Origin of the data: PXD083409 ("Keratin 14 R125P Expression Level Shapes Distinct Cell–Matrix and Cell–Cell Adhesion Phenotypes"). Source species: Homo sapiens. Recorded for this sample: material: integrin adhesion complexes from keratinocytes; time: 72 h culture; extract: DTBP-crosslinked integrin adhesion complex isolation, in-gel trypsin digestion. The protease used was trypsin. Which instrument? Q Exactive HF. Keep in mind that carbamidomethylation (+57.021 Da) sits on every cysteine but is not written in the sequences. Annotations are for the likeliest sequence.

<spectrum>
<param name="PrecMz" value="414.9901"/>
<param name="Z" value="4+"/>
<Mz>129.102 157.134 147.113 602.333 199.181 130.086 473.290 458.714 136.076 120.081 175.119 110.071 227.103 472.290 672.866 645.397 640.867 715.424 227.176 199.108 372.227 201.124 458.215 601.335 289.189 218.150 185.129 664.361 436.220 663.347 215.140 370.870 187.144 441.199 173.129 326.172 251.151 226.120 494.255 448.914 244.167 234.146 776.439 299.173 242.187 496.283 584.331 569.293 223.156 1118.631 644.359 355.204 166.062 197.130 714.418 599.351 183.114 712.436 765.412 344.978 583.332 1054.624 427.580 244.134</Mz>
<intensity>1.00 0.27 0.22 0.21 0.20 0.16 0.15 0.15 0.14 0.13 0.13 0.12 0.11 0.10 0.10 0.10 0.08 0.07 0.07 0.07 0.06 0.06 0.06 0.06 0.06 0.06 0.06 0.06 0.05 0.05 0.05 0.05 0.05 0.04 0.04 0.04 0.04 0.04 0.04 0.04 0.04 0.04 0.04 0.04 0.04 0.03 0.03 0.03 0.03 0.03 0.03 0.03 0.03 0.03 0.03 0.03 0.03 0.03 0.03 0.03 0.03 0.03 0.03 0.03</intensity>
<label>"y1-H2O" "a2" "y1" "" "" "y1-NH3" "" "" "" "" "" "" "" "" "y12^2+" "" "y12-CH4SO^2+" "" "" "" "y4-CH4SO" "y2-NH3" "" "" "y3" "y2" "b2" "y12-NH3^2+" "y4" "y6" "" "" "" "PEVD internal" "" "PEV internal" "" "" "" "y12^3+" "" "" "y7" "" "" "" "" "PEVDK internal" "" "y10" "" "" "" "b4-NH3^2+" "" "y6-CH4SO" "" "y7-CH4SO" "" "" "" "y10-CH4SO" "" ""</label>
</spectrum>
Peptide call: ALKPEVDKLNIM[+15.9949]AAK, near certain, 99%
Modifications: oxidation on M12; Calculated monoisotopic mass: 1655.9280 Da; Error: +2.0 ppm; Intensity explained: 49%; Cleavages seen: 9 of 14; Taxon: Homo sapiens; Precursor neutral mass: 1655.931 Da